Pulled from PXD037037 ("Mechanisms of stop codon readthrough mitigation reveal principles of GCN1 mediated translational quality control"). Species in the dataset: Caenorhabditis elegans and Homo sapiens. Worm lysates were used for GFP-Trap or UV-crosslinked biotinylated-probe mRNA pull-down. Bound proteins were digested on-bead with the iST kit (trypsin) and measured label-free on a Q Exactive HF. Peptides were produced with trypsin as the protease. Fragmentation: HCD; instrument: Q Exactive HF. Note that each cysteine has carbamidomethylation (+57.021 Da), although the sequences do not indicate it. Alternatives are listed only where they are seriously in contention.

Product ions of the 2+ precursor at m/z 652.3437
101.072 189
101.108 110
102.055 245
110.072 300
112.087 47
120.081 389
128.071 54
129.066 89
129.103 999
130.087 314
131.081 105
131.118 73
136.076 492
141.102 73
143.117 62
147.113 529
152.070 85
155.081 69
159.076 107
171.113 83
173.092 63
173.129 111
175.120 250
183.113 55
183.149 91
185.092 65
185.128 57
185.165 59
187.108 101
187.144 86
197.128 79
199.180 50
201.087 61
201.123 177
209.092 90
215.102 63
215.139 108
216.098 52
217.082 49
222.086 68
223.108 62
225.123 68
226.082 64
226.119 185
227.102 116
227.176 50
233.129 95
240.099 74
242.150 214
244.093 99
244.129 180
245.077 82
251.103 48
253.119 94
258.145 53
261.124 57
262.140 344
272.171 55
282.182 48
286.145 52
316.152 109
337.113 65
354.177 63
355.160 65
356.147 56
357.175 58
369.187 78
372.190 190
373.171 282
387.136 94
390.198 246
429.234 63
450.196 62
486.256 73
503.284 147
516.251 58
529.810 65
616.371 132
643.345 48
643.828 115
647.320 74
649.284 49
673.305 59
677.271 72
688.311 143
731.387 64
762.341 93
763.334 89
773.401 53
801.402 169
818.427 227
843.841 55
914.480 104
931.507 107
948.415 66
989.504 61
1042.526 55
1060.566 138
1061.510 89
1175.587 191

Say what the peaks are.
m/z 147.113: y1 +K
m/z 262.140: y2 +D
m/z 390.198: y3 +Q
m/z 503.284: y4 +I
m/z 616.371: y5 +L
m/z 731.387: y6 +D
m/z 818.427: y7 +S
m/z 931.507: y8 +L
m/z 1060.566: y9 +E
m/z 1175.587: y10 +D
m/z 244.129: b2 +KD
m/z 373.171: b3 +E
m/z 486.256: b4 +L
m/z 688.311: b6 +SD
m/z 801.402: b7 +L
m/z 914.480: b8 +I
m/z 1042.526: b9 +Q
m/z 129.103: y1-18
m/z 130.087: y1-17
m/z 372.190: y3-18
m/z 226.119: b2-18
m/z 227.102: b2-17
m/z 355.160: b3-18
m/z 356.147: b3-17
m/z 101.108: a1
m/z 773.401: a7
m/z 643.345: prec-18^2
m/z 643.828: prec-17^2
m/z 316.152: internal LSD
m/z 357.175: internal IQD
m/z 429.234: internal LSDL
m/z 101.072: immonium Q
m/z 102.055: immonium E

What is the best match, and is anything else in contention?
KDELSDLIQDK (confidence 0.99)

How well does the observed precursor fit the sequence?
m/z calculated: 652.3406. Resulting error: +4.7 ppm.

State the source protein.
Lysosome-Related Organelle protein (lro-1, L8E833, Caenorhabditis elegans), residues 264 to 274.

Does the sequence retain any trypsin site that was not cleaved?
1: after K1.

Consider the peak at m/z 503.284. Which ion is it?
m/z 503.284 represents y4, namely the last 4 residues (IQDK), charge 1+.